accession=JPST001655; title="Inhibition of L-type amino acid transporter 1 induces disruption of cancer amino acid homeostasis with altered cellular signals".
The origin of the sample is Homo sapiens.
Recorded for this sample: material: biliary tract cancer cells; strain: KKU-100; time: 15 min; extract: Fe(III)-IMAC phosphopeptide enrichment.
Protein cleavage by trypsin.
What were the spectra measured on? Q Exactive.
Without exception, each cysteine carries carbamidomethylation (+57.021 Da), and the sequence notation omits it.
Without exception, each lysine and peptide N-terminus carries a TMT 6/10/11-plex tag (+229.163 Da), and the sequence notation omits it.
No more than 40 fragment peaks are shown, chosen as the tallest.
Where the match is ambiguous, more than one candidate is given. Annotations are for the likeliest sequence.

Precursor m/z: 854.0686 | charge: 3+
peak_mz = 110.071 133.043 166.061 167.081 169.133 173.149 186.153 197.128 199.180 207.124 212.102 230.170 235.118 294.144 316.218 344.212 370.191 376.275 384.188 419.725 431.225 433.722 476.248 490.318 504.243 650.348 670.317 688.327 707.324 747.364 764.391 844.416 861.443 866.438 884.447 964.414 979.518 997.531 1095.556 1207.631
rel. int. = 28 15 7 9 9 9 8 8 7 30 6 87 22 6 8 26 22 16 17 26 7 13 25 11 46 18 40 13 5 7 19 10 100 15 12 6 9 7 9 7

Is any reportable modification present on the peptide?
Yes. The peptide carries the following: phosphorylation on S4.

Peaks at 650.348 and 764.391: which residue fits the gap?
The separation is 114.043, consistent with asparagine (N) at residue mass 114.043.

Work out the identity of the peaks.
861.443,y(5)+
230.170,cleaved tag
504.243,b(2)+
670.317,b(4)-H3PO4+
207.124,internal-PH-CO
110.071,imm(H)
344.212,b(1)+
476.248,a(2)+
235.118,internal-PH
764.391,y(4)+
650.348,y(3)+
376.275,y(1)+
866.438,b(6)-H3PO4+
133.043,imm(C(cam))
490.318,y(2)+
844.416,y(5)-NH3+
169.133,internal-PV-CO
979.518,b(7)-H3PO4+
1095.556,y(7)+
197.128,internal-PV
316.218,a(1)+
1207.631,b(9)-H3PO4+
747.364,y(4)-NH3+
431.225,y(5)++
964.414,b(6)+
212.102,internal-PN

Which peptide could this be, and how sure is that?
NCPS(ph)PVLIDCPHPNCNK
Reliability: secure
Could also be: none close

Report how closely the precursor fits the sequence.
The m/z should be 854.0686 in theory, so the error is 0.0 ppm.

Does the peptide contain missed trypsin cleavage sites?
None present.